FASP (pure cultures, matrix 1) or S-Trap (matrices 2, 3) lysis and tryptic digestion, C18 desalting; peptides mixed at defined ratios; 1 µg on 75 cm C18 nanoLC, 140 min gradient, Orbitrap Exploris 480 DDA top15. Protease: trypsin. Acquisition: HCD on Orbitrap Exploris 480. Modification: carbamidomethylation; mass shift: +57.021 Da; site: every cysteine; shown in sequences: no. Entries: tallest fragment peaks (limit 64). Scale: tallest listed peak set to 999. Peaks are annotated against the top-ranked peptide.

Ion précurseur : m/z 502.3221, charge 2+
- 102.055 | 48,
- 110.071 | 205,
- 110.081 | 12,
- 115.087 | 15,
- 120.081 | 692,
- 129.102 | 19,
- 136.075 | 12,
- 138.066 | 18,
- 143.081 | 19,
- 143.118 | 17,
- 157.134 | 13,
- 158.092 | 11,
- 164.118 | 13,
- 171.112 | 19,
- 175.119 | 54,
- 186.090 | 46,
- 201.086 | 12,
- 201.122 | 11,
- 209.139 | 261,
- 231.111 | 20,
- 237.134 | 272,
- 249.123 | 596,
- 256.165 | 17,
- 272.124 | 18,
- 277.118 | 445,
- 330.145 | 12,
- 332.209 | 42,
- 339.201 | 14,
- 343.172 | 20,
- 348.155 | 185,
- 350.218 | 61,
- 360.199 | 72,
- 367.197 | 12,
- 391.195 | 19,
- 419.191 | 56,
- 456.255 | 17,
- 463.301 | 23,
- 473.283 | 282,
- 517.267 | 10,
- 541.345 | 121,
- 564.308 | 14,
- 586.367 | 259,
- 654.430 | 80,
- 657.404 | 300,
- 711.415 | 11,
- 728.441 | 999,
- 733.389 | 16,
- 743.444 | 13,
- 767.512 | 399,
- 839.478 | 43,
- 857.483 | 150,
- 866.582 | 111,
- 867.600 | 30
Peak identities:
175.119 y1+
541.345 y5+
654.430 y6+
767.512 y7+
866.582 y8+
237.134 b2+
350.218 b3+
463.301 b4+
158.092 y1-NH3+
332.209 b3-H2O+
209.139 a2+
110.071 H immonium
Candidate sequences:
#1 HVILPIVGR [very strong, 99%]
Formula: C47H82N14O10
Mass error: -4.2 ppm
Share of listed intensity explained: 26%
Bond coverage: 5 of 8
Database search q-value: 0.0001
Further peaks fit a co-eluting peptide: FEAAILNAR (2+), giving b2+ 277.118, b3+ 348.155, y3+ 360.199, b4+ 419.191, y4+ 473.283, y5+ 586.367, y6+ 657.404, y7+ 728.441, y8+ 857.483